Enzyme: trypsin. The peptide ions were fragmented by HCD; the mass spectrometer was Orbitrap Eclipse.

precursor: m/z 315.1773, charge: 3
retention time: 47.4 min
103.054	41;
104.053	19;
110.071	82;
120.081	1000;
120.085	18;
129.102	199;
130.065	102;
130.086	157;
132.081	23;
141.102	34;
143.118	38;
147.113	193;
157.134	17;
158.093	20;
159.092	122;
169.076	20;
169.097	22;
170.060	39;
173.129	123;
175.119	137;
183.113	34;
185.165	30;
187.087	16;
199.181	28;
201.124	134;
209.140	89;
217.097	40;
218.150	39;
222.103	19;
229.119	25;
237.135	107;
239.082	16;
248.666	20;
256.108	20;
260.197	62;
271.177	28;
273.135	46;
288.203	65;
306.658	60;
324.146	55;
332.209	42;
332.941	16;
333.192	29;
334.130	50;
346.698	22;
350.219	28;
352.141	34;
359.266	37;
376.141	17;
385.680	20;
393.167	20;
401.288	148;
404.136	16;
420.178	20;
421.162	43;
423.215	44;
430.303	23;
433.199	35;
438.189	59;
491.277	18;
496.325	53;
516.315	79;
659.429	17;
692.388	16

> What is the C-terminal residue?
K, that is, lysine.

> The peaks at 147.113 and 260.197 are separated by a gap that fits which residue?
The residue matching the gap of 113.084 is leucine or isoleucine (L/I), residue mass 113.084.

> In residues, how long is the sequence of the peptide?
The peptide has 7 residues.

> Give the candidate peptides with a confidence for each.
FNWHVIK - 95%

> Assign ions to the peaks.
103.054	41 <?>;
104.053	19 <?>;
110.071	82 <imm H>;
120.081	1000 <imm F>;
120.085	18 <?>;
129.102	199 <y1-H2O>;
130.065	102 <?>;
130.086	157 <y1-NH3>;
132.081	23 <?>;
141.102	34 <?>;
143.118	38 <?>;
147.113	193 <y1>;
157.134	17 <?>;
158.093	20 <?>;
159.092	122 <imm W>;
169.076	20 <?>;
169.097	22 <?>;
170.060	39 <?>;
173.129	123 <?>;
175.119	137 <?>;
183.113	34 <?>;
185.165	30 <?>;
187.087	16 <?>;
199.181	28 <?>;
201.124	134 <?>;
209.140	89 <internal HV-CO>;
217.097	40 <?>;
218.150	39 <?>;
222.103	19 <?>;
229.119	25 <?>;
237.135	107 <internal HV>;
239.082	16 <?>;
248.666	20 <y4²⁺>;
256.108	20 <?>;
260.197	62 <y2>;
271.177	28 <?>;
273.135	46 <?>;
288.203	65 <?>;
306.658	60 <?>;
324.146	55 <internal WH>;
332.209	42 <?>;
332.941	16 <?>;
333.192	29 <y5-NH3²⁺>;
334.130	50 <?>;
346.698	22 <?>;
350.219	28 <internal HVI>;
352.141	34 <?>;
359.266	37 <y3>;
376.141	17 <?>;
385.680	20 <?>;
393.167	20 <?>;
401.288	148 <?>;
404.136	16 <?>;
420.178	20 <?>;
421.162	43 <?>;
423.215	44 <internal WHV>;
430.303	23 <?>;
433.199	35 <?>;
438.189	59 <internal NWH>;
491.277	18 <?>;
496.325	53 <y4>;
516.315	79 <?>;
659.429	17 <?>;
692.388	16 <?>

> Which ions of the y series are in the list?
y1, y2, y3 and y4.

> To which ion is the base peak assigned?
The peak at m/z 120.081 is assigned to imm F, which represents the immonium ion of phenylalanine.

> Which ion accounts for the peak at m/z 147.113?
The ion at m/z 147.113 is y1, corresponding to the last residue (K), charge 1+.